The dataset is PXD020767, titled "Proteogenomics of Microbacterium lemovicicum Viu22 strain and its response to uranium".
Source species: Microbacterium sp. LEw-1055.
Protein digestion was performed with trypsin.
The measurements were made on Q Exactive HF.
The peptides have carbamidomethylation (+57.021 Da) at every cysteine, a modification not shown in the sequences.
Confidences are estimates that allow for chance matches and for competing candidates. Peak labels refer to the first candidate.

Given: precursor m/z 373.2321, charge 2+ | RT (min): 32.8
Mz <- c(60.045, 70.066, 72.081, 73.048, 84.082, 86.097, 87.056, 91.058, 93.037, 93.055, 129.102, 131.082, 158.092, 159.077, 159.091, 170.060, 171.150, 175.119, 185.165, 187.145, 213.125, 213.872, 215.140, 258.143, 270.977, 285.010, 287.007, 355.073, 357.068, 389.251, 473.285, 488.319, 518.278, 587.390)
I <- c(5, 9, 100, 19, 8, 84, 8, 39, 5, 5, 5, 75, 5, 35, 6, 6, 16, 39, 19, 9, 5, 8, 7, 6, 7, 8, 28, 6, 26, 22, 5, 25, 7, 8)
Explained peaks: y1 at 175.119, y3 at 389.251, y4 at 488.319, y5 at 587.390, b2 at 159.077, b3 at 258.143, y1-NH3 at 158.092, a1 at 60.045, a2 at 131.082, internal TI-CO at 187.145, internal TI at 215.140, immonium V at 72.081, immonium L/I at 86.097
Best match: SAVVTIR [0.95]
Formula: C32H60N10O10 | Calculated monoisotopic mass: 744.4494 Da | Explained intensity: 63% | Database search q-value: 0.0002